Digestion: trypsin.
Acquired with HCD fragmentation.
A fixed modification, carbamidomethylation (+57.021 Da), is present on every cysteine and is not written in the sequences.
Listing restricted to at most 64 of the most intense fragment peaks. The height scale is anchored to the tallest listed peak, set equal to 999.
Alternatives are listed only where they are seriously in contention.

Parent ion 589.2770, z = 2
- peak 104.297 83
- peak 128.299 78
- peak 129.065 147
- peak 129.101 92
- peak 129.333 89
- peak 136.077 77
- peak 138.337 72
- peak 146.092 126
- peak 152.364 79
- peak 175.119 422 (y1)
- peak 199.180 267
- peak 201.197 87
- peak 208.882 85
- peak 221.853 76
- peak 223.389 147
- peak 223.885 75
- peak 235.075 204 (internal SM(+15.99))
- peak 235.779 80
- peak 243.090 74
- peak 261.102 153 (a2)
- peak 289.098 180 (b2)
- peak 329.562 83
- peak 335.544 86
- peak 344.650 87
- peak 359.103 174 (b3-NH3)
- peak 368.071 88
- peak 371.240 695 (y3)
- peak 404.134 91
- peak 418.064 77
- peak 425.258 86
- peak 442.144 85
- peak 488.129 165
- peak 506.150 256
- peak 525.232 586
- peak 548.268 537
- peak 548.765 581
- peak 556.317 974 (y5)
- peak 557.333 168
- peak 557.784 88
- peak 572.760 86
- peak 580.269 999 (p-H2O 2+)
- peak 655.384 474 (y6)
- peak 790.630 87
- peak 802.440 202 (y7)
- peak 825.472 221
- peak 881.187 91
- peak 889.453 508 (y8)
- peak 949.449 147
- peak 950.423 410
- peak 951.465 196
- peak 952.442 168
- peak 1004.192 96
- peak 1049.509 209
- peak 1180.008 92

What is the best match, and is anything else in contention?
QCSM(+15.99)VGQPVR (prob. 99%)

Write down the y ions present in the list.
y1, y3, y5, y6, y7 and y8.

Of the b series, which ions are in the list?
b2.

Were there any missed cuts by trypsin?
The peptide contains none.

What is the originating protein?
Mucin-6 (MUC6, Q6W4X9), residues 280 to 289.